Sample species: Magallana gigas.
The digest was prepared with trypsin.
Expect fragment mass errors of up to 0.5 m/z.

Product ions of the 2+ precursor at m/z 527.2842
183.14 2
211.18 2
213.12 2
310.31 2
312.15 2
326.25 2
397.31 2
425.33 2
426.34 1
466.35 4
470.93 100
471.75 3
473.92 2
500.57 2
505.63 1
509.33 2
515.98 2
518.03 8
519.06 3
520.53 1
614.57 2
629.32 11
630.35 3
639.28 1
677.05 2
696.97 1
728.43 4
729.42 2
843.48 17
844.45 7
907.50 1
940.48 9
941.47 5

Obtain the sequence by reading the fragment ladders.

Converting the precursor at m/z 527.2842 (2+) to neutral mass gives 1052.554 Da.

y ladder from the C-terminus, baseline water + proton = 19.018:
y? 466.35: +447.33 = an unassigned stretch
y? 629.32: +162.97 = Y
y? 728.43: +99.11 = V
y? 843.48: +115.05 = D
y? 940.48: +97.00 = P
From: last y ion; to: whole peptide (MH+); difference: 113.08 = L/I

b series | from N-terminus | start H+ (1.007):
b2 211.18: +210.17 = a gap (could be L/I + P, in either order)
b3 326.25: +115.07 = D
b4 425.33: +99.08 = V
b? 907.50: +482.17 = an unassigned stretch
From the final b ion to the full peptide (MH+, water subtracted): 128.05 = K/Q

From b 907.50, y 466.35 and the neutral mass: 319.28 = a gap (could be R + Y, in either order)

From these steps alone: LPDVY{319.28}(K/Q). L stands for leucine or isoleucine, which have the same mass.

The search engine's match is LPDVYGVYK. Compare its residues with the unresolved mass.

Gap 319.28 -> GVY (319.153)
Its calculated mass is 1052.554 Da, and the precursor gives 1052.554.

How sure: very strong, 99%
Explained peaks: b2 (211.18) | b3 (326.25) | b4 (425.33) | y4 (466.35) | y8²⁺ (470.93) | y5 (629.32) | y5+i (630.35) | y6 (728.43) | y6+i (729.42) | y7 (843.48) | y7+i (844.45) | b8 (907.50) | y8 (940.48) | y8+i (941.47)